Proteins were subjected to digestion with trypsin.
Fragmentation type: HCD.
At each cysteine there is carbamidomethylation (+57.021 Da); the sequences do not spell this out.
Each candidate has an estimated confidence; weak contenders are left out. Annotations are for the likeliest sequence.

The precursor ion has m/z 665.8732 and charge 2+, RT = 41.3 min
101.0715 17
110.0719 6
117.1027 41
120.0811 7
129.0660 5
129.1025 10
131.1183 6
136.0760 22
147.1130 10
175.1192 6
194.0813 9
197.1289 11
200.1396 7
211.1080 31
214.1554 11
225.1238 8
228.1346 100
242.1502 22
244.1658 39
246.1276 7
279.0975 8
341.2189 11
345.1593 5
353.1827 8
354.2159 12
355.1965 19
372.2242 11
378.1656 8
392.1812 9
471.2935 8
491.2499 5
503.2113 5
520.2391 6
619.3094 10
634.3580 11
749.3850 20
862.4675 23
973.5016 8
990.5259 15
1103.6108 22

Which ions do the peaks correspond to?
ion	m/z
imm Q	101.0715
y1-H2O	129.1025
imm Y	136.0760
y1	147.1130
a2	200.1396
b2-NH3	211.1080
int QI-CO	214.1554
b2	228.1346
int QI	242.1502
y2	244.1658
int DY	279.0975
b3	341.2189
y3-H2O	354.2159
y3-NH3	355.1965
y3	372.2242
int DYV	378.1656
int IDY	392.1812
y4	471.2935
int IDYV	491.2499
int QIDY	520.2391
y5	634.3580
y6	749.3850
y7	862.4675
y8-NH3	973.5016
y8	990.5259
y9	1103.6108

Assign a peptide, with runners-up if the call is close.
VQIQIDYVQPK
Chance of being right: 0.99
Alternative assignments: -

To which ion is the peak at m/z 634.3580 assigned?
m/z 634.3580 is due to y5, that is, the last 5 residues (YVQPK), charge 1+.

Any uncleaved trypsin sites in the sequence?
Missed sites: 0.

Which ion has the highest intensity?
Identity of m/z 228.1346: b2 - the first 2 residues (VQ), charge 1+.

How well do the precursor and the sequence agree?
Compared with the calculated m/z (665.8719), the error amounts to +1.9 ppm.